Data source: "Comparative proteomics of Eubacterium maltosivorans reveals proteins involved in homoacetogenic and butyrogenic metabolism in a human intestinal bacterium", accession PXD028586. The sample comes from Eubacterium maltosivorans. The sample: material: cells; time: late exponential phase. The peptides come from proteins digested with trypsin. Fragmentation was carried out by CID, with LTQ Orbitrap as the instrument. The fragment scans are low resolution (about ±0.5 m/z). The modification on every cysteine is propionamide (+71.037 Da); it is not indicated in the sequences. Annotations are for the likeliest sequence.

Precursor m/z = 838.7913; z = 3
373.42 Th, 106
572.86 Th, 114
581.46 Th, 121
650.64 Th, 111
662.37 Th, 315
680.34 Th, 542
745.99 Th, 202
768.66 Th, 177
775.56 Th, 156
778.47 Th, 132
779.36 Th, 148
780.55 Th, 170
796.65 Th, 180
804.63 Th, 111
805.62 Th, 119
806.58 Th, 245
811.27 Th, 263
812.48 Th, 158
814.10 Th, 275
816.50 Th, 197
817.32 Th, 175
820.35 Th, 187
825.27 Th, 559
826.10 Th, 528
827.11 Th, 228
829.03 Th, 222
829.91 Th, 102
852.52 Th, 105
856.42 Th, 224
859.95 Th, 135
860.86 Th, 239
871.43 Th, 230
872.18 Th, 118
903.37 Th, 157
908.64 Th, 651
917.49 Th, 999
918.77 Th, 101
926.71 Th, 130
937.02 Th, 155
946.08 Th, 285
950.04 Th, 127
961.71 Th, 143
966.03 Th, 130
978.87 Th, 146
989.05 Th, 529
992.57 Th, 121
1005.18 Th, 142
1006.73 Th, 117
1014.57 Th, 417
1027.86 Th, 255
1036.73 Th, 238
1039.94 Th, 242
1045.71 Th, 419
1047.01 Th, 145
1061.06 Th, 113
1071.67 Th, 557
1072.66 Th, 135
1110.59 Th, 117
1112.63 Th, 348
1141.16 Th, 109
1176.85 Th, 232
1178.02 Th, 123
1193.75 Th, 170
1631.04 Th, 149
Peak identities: 745.99 y17^2 | 814.10 b25^3 | 816.50 b16-H2O^2 | 825.27 b16^2 | 860.86 b17^2 | 908.64 b18-H2O^2 | 917.49 b18^2 | 937.02 b19-H2O^2 | 946.08 b19^2 | 1014.57 b20^2 | 1110.59 a10 | 1112.63 b22^2 | 1141.16 b23^2 | 1176.85 b24^2
Candidate: TLNIPEDKLNVNGGAIALGHPVGASG
Chance of being right: 0.90
Modifications: none; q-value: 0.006; Source protein: Acetyl-CoA acetyltransferase (CPZ25_015195, A0A4V1GMA6); Protein positions: 330-355; Protein's organism: Eubacterium maltosivorans; Neutral mass: 2513.352 Da; Residues whose order the peaks leave open: T1-L9, N10-I16, P21-V22